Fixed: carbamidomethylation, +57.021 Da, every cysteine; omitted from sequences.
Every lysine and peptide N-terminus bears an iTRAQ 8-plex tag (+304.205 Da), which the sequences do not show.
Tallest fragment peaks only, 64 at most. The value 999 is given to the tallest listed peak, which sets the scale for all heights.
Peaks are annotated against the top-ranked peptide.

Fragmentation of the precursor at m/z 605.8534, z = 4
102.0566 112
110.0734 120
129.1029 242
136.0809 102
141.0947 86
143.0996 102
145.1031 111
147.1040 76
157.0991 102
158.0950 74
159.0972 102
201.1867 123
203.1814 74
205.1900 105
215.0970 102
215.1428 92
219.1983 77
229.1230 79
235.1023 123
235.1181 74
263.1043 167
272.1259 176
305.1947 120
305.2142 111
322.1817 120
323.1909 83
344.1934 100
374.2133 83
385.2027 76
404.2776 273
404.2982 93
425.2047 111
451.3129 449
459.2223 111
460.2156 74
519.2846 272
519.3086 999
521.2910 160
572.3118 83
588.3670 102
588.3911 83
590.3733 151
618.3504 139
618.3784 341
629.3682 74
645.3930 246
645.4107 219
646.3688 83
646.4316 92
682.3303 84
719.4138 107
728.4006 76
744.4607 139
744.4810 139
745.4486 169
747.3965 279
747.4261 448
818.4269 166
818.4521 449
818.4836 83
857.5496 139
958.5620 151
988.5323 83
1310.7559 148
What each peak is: 451.3129 [y(1)]; 588.3670 [y(2)]; 645.3930 [y(3)]; 744.4607 [y(4)]; 857.5496 [y(5)]; 745.4486 [y(11) 2+]; 404.2776 [b(1)]; 519.3086 [b(2)]; 618.3784 [b(3)]; 747.4261 [b(4)]; 818.4521 [b(5)]; 590.3733 [a(3)]; 110.0734 [immonium H]
Leading candidate: VDVEALGVDFLTIVGHK
P(correct): 0.99
Could also be: none in contention
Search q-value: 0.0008; Protein match: Selenocysteine lyase (SCLY, A0ABI7X0A7); Location: 234-250; Taxon: Felis catus

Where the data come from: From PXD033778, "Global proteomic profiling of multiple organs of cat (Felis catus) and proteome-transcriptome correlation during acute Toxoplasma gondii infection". The sample material stems from Felis catus. Sample details: time: 7 days post-infection. Peptides were produced with trypsin as the protease. The instrument used was TripleTOF 5600.